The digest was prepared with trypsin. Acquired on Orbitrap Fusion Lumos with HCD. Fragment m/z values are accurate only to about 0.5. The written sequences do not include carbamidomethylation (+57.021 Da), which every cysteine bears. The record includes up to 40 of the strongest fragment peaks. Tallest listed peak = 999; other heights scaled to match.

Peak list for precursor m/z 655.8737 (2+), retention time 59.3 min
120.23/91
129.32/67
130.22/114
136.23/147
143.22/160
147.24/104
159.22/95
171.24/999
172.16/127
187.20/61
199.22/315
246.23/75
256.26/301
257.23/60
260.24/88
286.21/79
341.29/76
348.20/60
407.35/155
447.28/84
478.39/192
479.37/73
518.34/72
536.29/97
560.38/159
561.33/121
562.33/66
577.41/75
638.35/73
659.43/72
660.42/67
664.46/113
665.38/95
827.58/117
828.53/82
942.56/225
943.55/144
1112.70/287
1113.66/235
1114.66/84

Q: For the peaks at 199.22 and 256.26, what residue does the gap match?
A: That is a gap of 57.04, so it matches glycine (G) (residue mass 57.02).

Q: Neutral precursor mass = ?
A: Subtract 1.00728 from the m/z and multiply the result by 2: 1309.733 Da.

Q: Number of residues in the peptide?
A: 12 residues.

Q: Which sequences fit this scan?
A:
- VVGIDYSVAFIK [0.99]

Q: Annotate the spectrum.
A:
m/z 120.23: imm F
m/z 129.32: y1-H2O
m/z 130.22: y1-NH3
m/z 136.23: imm Y
m/z 147.24: y1
m/z 171.24: a2
m/z 199.22: b2
m/z 256.26: b3
m/z 260.24: y2
m/z 341.29: a4
m/z 407.35: y3
m/z 478.39: y4
m/z 479.37: y4 isotope
m/z 560.38: y5-NH3
m/z 577.41: y5
m/z 664.46: y6
m/z 827.58: y7
m/z 942.56: y8
m/z 943.55: y8 isotope
m/z 1112.70: y10
m/z 1113.66: y10 isotope

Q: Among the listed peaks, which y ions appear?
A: y1, y2, y3, y4, y5, y6, y7, y8 and y10.